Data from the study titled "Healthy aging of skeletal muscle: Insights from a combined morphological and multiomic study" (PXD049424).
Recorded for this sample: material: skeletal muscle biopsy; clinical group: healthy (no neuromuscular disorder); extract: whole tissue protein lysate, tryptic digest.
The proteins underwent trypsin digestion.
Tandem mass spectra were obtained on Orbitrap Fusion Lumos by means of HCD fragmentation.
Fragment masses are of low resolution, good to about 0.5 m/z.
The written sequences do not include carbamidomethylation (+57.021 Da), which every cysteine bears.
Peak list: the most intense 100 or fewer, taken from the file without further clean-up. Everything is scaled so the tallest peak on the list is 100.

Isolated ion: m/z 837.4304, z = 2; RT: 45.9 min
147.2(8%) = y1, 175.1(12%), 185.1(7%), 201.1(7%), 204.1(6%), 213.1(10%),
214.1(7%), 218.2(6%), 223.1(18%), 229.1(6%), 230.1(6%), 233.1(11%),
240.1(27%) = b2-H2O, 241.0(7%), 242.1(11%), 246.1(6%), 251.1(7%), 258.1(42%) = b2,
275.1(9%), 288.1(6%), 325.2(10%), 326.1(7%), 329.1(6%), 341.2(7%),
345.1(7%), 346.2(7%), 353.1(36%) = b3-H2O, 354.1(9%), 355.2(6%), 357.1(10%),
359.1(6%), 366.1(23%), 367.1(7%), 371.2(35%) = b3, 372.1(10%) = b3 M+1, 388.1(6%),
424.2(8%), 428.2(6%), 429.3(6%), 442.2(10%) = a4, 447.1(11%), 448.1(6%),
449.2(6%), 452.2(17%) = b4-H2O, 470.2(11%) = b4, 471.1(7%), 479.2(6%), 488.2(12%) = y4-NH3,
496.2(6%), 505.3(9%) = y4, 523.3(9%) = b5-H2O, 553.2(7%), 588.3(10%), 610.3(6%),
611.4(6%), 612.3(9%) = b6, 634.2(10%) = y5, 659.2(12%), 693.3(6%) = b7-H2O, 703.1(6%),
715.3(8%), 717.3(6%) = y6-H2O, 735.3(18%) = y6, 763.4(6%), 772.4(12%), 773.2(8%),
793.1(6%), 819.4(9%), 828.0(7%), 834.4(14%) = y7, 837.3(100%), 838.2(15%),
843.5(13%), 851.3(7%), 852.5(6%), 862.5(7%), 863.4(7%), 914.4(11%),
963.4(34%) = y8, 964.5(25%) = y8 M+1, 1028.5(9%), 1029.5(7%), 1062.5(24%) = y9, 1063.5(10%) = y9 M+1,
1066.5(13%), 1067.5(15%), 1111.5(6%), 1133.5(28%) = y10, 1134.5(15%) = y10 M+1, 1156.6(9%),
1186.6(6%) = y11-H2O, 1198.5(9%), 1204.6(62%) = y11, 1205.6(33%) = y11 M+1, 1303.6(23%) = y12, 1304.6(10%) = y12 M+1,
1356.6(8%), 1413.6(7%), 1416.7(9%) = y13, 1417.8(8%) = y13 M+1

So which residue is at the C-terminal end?
Lysine, i.e. K.

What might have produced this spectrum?
- EQLVAAVEVTEQETK: 0.99

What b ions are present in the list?
b2, b3, b4 and b6.

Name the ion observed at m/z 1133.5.
That peak, m/z 1133.5, is y10: the last 10 residues (AVEVTEQETK), charge 1+.